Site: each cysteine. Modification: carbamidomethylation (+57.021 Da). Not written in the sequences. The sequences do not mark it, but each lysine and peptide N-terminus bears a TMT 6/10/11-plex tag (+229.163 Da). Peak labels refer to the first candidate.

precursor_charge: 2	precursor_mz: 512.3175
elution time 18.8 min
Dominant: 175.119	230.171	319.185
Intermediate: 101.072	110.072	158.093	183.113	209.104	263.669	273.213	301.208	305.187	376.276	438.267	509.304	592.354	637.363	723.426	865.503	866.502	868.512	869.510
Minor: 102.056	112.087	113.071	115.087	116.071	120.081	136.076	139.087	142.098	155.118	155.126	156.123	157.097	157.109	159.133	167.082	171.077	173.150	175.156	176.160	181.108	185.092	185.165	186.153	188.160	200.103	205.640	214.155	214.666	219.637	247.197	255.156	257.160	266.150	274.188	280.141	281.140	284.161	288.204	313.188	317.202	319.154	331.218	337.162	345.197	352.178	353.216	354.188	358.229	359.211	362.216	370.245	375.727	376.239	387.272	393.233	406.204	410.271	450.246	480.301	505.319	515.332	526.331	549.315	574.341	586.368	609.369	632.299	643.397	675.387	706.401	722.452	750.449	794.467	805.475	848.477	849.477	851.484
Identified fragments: 101.072 = immonium Q | 110.072 = immonium H | 112.087 = immonium R-NH3 | 157.109 = y1-H2O | 158.093 = y1-NH3 | 175.119 = y1 | 230.171 = intact tag | 257.160 = y2-NH3 | 273.213 = a1 | 274.188 = y2 | 301.208 = b1 | 313.188 = internal AQL | 319.185 = b4++ | 337.162 = internal HAQ | 362.216 = y6++ | 370.245 = y3-NH3 | 375.727 = b5++ | 387.272 = y3 | 410.271 = a2 | 438.267 = b2 | 450.246 = internal HAQL | 509.304 = b3 | 515.332 = y4 | 586.368 = y5 | 609.369 = a4 | 637.363 = b4 | 706.401 = y6-NH3 | 722.452 = a5 | 723.426 = y6 | 750.449 = b5
Match: AHAQLVR
Estimated probability: 0.99
Precursor mass error: +1.6 ppm | Matched intensity: 52% | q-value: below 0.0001 | Source protein: Guanine nucleotide-binding protein G(q) subunit alpha (Gnaq, P21279) | Protein positions: 108-114 | Protein's organism: Mus musculus | Residues the ladder does not order: none

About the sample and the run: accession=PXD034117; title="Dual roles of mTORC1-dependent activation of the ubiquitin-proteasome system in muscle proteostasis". The biological material was derived from Mus musculus. The sample: material: skeletal muscle. Enzymatic digestion was performed using trypsin. Acquisition instrument: Q Exactive HF.